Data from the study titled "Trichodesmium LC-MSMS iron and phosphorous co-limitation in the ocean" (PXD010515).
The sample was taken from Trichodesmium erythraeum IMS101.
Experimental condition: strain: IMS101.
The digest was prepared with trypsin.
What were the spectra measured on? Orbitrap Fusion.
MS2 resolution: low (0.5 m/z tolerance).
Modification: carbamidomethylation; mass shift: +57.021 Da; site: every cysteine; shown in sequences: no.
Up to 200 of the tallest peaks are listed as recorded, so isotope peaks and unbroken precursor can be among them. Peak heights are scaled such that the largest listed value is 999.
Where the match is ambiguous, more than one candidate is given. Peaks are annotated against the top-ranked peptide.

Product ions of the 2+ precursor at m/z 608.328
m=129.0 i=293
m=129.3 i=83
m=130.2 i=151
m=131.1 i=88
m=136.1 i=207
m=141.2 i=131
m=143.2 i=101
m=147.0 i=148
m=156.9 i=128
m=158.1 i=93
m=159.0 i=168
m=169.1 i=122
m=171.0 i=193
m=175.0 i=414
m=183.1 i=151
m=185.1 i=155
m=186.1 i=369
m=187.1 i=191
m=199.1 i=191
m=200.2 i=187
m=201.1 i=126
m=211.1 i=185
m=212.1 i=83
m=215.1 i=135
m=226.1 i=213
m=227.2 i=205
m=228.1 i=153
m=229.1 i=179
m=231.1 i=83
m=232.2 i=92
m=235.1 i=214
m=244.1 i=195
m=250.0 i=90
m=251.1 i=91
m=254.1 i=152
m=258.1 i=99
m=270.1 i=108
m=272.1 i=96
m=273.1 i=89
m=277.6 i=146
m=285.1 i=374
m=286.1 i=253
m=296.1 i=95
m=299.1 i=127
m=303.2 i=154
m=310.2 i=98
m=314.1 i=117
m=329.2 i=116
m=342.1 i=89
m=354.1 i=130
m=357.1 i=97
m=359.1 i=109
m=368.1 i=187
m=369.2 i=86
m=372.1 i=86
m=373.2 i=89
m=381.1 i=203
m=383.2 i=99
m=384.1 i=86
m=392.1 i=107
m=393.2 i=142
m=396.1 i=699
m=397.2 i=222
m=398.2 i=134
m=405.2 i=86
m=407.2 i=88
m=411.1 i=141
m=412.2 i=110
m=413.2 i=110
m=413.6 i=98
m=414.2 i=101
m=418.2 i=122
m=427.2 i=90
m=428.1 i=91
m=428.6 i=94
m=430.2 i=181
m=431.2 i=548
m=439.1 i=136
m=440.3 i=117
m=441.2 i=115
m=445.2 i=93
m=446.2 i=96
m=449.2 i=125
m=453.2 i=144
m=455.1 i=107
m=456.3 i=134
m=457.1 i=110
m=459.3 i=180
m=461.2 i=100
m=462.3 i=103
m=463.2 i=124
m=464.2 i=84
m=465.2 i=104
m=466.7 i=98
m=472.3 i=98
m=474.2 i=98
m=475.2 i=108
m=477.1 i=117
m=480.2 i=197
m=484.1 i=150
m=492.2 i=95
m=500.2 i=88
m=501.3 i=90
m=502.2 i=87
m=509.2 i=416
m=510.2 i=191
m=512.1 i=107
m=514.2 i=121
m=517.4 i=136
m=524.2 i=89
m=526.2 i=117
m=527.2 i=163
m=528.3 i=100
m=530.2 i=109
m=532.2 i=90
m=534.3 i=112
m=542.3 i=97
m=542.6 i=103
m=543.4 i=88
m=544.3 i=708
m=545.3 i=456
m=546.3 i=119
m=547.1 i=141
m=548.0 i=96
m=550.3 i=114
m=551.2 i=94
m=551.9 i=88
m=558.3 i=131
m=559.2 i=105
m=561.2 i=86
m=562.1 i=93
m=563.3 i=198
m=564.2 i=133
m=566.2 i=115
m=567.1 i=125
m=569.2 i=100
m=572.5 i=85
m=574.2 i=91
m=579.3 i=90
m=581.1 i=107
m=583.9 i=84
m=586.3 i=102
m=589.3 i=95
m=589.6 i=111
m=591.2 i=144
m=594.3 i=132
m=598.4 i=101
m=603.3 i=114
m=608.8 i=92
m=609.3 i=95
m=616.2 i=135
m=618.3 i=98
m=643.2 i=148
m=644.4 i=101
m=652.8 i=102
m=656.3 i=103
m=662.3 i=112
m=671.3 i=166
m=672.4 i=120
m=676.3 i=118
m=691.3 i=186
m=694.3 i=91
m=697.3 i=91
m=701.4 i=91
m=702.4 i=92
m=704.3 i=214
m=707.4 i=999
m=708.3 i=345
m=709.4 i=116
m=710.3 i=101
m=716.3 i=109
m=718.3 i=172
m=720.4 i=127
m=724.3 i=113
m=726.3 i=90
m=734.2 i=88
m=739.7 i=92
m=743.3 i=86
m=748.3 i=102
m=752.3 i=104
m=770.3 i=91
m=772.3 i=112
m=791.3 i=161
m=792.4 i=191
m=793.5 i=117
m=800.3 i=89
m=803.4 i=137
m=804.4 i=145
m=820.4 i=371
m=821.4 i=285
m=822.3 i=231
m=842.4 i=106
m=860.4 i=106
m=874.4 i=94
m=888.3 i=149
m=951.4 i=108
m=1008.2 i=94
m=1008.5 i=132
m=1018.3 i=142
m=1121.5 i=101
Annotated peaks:
imm. Y: 136.1
y1: 175.0
b2: 211.1
b3-NH3: 251.1
y2-H2O: 285.1
y2: 303.2
a4: 368.1
b4: 396.1
b4+i: 397.2
y3-H2O: 413.2
y3: 431.2
b5-NH3: 492.2
b5: 509.2
b5+i: 510.2
y4: 544.3
y5: 707.4
y5+i: 708.3
y6: 820.4
Call: (-17.03)-QVGQLYLQQR (99%)
Modified residues: cyclisation to pyroglutamate on the N-terminus
Cleavages seen: 7 of 9
From protein: Glycine--tRNA ligase alpha subunit (glyQ, Q10XW9)
Position in protein: 270-279
Organism: Trichodesmium erythraeum
Neutral mass: 1214.641 Da